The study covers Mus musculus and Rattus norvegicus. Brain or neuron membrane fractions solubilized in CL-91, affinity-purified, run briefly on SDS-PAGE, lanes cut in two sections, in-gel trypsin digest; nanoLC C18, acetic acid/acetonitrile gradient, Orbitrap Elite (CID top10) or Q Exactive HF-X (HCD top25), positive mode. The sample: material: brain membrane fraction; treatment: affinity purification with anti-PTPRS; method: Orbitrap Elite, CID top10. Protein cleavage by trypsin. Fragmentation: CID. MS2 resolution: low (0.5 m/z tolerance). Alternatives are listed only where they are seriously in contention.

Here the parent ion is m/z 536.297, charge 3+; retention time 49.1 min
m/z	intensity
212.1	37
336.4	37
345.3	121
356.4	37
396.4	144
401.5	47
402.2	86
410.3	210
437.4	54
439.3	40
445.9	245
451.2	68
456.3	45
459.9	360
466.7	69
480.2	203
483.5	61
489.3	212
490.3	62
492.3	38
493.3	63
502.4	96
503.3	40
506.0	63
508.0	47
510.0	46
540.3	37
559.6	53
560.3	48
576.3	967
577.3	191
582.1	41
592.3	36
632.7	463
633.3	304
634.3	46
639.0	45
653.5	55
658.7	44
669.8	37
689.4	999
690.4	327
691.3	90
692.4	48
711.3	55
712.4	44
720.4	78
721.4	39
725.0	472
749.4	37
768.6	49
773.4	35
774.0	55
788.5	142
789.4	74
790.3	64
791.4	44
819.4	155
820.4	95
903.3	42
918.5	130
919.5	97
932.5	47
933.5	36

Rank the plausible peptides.
VKGFC[+57.0215]QVVISSNLR
Est. probability: 0.90
Alternative assignments: none

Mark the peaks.
y(3)+ +NLR = 402.2, y(4)+ +S = 489.3, y(5)+ +S = 576.3, y(6)+ +I = 689.4, y(6)++ = 345.3, y(7)+ +V = 788.5, b(5)+ = 592.3, b(6)+ +Q = 720.4, b(7)+ +V = 819.4, b(7)++ = 410.3, b(8)+ +V = 918.5, b(8)++ = 459.9, y(4)+ isotope = 490.3, y(5)+ isotope = 577.3, b(6)+ isotope = 721.4, y(7)+ isotope = 789.4, b(7)+ isotope = 820.4, b(8)+ isotope = 919.5

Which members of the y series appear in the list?
y3, y4, y5, y6 and y7.

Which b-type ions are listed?
b5, b6, b7 and b8.

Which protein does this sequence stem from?
Solute carrier family 12 member 5 (Slc12a5, Q91V14, Mus musculus), residues 761 to 774 (shared; other genes: 1).